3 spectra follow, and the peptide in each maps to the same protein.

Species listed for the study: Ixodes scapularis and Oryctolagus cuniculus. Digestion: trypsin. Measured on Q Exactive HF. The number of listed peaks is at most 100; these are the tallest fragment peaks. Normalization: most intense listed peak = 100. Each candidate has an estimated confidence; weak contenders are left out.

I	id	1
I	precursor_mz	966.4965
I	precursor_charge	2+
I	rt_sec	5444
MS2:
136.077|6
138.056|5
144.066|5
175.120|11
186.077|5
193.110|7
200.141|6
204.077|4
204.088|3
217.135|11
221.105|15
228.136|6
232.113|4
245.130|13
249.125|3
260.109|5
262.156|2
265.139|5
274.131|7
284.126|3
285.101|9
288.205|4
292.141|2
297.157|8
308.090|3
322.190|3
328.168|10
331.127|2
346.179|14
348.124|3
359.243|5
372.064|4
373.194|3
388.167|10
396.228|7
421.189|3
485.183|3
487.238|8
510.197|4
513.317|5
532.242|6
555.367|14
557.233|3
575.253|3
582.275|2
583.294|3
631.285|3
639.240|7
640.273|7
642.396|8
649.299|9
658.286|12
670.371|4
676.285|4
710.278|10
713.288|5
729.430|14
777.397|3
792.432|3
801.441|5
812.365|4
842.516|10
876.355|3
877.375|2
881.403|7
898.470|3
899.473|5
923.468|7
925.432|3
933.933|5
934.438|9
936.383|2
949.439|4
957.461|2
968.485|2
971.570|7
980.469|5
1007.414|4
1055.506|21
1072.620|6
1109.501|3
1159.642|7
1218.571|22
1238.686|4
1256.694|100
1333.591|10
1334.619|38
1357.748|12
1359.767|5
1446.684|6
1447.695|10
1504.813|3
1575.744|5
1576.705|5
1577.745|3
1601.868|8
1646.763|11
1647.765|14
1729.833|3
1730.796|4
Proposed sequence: ADGSPFTPSTELSSPGILR
ID confidence: 99%
Identified fragments: 1256.694 -> y12, 555.367 -> y5, 729.430 -> y7, 346.179 -> PFT internal, 1357.748 -> y13, 658.286 -> b7-H2O, 175.120 -> y1, 328.168 -> PFT-H2O internal, 842.516 -> y8, 642.396 -> y6, 1601.868 -> y15, 1159.642 -> y11, 971.570 -> y9, 1072.620 -> y10, 801.441 -> y15²⁺, 288.205 -> y2, 1238.686 -> y12-H2O, 670.371 -> y13-H2O²⁺, 792.432 -> y15-H2O²⁺, 557.233 -> b6-H2O, 1504.813 -> y14, 575.253 -> b6, 331.127 -> b4
Probable second peptide in the scan: HM[+15.9949]AELDYPC[+57.0215]YFEIAR (2+, m/z 965.93): 359.243 -> y3, 485.183 -> b4, 1055.506 -> y8, 1218.571 -> y9, 1333.591 -> y10, 1446.684 -> y11, 1646.763 -> y13

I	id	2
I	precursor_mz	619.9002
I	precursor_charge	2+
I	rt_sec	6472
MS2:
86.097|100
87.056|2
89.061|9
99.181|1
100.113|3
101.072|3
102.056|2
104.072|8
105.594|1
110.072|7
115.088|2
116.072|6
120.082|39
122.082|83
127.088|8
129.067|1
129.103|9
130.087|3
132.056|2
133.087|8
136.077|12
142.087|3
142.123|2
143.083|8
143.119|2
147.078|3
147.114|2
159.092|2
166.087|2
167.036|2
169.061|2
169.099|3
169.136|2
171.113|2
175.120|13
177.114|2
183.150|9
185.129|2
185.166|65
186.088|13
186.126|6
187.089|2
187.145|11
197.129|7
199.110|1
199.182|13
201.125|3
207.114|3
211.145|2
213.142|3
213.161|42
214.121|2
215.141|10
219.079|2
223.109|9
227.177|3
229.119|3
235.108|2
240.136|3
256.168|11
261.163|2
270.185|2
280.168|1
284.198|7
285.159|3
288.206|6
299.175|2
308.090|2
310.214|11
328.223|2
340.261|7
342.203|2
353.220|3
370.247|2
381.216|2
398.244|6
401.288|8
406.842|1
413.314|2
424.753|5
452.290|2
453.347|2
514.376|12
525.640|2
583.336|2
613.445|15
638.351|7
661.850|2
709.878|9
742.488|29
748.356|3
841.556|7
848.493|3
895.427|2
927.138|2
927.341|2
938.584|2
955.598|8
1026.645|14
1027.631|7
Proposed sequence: VLANVEVLLIR
ID confidence: 99%
Identified fragments: 86.097 -> immonium L/I, 185.166 -> a2, 213.161 -> b2, 742.488 -> y6, 613.445 -> y5, 1026.645 -> y9, 175.120 -> y1, 186.088 -> AN internal, 199.182 -> LL-CO internal, 514.376 -> y4, 401.288 -> y3, 955.598 -> y8, 841.556 -> y7, 340.261 -> LLI internal, 284.198 -> b3, 288.206 -> y2, 398.244 -> b4, 186.126 -> NV-CO internal, 227.177 -> LL internal, 201.125 -> VE-CO internal, 285.159 -> ANV internal, 229.119 -> VE internal, 185.129 -> LA internal, 370.247 -> a4, 299.175 -> LAN internal, 102.056 -> immonium E, 381.216 -> b4-NH3, 938.584 -> y8-NH3, 214.121 -> NV internal, 342.203 -> EVL internal, 87.056 -> immonium N

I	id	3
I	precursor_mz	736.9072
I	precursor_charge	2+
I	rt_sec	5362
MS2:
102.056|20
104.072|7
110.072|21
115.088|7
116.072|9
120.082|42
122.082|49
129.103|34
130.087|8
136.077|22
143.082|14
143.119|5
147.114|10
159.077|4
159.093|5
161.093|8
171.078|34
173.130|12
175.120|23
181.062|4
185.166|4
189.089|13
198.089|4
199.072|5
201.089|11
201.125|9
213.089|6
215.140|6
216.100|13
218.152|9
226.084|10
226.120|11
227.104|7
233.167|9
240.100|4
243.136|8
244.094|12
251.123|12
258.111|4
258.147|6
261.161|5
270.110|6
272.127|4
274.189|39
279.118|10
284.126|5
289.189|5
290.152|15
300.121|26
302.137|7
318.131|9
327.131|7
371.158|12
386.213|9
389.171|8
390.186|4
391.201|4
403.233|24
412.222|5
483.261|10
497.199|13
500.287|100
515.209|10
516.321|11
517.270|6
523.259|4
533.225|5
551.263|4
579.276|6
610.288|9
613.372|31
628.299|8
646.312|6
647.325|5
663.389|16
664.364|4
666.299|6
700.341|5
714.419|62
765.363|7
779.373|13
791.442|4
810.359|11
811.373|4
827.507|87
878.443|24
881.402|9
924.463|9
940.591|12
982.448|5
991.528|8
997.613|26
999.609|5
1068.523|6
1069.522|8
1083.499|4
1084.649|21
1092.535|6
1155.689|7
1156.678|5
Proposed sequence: STEASGILTIPEVR
ID confidence: 99%
Identified fragments: 500.287 -> y4, 827.507 -> y7, 714.419 -> y6, 274.189 -> y2, 171.078 -> b2-H2O, 613.372 -> y5, 300.121 -> b3-H2O, 997.613 -> y9, 403.233 -> y3, 175.120 -> y1, 1084.649 -> y10, 102.056 -> immonium E, 216.100 -> ASG internal, 189.089 -> b2, 371.158 -> b4-H2O, 940.591 -> y8, 201.089 -> EA internal, 515.209 -> b6-H2O, 483.261 -> y4-NH3, 318.131 -> b3, 161.093 -> a2, 628.299 -> b7-H2O, 389.171 -> b4, 1155.689 -> y11, 302.137 -> TEA internal, 227.104 -> PE internal, 215.140 -> LT internal, 258.147 -> SGI internal, 646.312 -> b7, 533.225 -> b6, 284.126 -> TEA-H2O internal, 198.089 -> ASG-H2O internal, 159.077 -> AS internal

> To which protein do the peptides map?
Putative basement membrane-specific heparan sulfate proteoglycan core protein-like isoform x6 (A0A4D5S4Z5, Ixodes scapularis).